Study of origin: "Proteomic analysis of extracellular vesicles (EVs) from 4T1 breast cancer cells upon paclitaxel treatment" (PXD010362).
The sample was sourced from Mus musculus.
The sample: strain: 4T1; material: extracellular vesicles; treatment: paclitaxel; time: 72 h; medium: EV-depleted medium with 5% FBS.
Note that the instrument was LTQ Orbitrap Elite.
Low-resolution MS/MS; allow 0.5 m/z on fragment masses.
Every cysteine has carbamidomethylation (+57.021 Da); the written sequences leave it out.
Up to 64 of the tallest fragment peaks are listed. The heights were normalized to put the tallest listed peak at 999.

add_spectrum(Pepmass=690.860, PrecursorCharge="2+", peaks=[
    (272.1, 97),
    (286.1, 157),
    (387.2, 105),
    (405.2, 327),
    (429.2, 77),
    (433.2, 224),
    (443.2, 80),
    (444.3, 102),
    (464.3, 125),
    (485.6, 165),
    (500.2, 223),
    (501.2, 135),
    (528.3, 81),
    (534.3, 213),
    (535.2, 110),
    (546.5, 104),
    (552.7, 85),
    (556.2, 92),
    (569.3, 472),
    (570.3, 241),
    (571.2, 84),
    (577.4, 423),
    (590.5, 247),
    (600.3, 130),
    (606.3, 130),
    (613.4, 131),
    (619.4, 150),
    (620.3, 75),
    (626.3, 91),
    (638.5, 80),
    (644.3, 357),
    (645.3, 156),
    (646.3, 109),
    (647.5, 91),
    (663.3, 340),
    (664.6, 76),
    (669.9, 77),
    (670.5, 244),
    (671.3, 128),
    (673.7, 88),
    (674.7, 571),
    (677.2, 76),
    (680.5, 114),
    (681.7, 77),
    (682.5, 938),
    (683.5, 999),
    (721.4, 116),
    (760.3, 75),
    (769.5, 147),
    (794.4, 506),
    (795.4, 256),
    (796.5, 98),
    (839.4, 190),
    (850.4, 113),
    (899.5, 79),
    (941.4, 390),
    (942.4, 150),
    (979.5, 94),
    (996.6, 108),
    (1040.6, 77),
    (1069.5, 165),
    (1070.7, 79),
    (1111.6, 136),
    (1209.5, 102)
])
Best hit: no confident match
Precursor neutral mass: 1379.705 Da